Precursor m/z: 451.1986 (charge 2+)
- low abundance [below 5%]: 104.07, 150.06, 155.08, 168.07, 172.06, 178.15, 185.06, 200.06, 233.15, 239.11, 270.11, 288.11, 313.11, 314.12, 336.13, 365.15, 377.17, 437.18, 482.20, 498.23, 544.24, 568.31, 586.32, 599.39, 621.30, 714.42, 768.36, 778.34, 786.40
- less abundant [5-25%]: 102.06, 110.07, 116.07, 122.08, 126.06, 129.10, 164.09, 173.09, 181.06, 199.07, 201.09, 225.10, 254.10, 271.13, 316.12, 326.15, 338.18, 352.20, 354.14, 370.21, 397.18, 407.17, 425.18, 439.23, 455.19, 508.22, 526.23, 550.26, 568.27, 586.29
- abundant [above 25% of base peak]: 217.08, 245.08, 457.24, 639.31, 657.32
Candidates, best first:
1) DEAESHTL	99%
Calculated mass: 900.3825 Da
Error: +0.2 ppm
Explained intensity: 69%
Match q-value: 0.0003
Taxon: Homo sapiens
Observed mass: 900.383 Da
Marked peaks:
217.08  a2
657.32  y6
245.08  b2
639.31  y6-18
457.24  y4
586.29  y5
568.27  y5-18
425.18  internal AESH
439.23  y4-18
370.21  y3
225.10  internal SH
352.20  y3-18
201.09  internal EA
110.07  imm(H)
173.09  internal EA-28
316.12  b3
354.14  internal ESH
326.15  internal SHT
102.06  imm(E)
455.19  internal ESHT
336.13  internal ESH-18
768.36  y7-18
233.15  y2
239.11  internal HT

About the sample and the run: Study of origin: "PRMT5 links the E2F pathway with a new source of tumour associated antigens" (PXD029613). The material is from Homo sapiens. The sample: strain: HCT116; material: colon cancer cells. Protease digestion: not performed. Data were collected on Orbitrap Fusion Lumos.